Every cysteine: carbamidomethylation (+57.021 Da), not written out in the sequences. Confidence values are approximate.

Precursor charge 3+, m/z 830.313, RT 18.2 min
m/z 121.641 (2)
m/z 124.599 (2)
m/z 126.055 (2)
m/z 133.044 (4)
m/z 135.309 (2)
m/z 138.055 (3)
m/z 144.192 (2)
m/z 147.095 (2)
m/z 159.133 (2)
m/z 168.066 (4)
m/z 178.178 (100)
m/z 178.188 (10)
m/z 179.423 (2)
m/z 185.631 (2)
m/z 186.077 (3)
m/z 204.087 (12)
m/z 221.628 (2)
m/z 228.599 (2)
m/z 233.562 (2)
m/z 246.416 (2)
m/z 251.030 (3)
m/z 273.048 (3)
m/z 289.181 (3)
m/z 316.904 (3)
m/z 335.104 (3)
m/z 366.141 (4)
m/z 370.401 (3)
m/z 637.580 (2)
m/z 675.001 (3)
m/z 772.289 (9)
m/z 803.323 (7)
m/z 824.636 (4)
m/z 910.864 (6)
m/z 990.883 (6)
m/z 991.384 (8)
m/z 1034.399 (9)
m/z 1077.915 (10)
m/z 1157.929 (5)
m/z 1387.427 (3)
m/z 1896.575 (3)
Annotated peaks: y21²⁺ (1077.915), y22³⁺ (772.289), y20²⁺ (1034.399), y19²⁺+i (991.384), y16²⁺ (803.323), y18²⁺ (910.864), y19²⁺ (990.883), y22²⁺ (1157.929), p-NH3³⁺ (824.636), imm C(cam) (133.044), b3 (335.104)
Possible sequences:
1. SSCSSCSQSGSADGGSTNGCNHER 90%
Molecular formula: C88H141N35O44S3; Explained intensity: 28%; Backbone bonds with an ion: 6 of 23; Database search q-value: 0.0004; Precursor neutral mass: 2487.917 Da; Residues whose order the peaks leave open: S7-Q8, S9-R24

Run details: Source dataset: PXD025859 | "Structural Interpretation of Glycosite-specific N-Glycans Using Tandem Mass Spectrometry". Recorded for this sample: organism: Mus musculus; material: brain; treatment: fucosidase. Peptides were generated by digestion with trypsin. Instrument used: Orbitrap Fusion Lumos. Fragmentation used: HCD.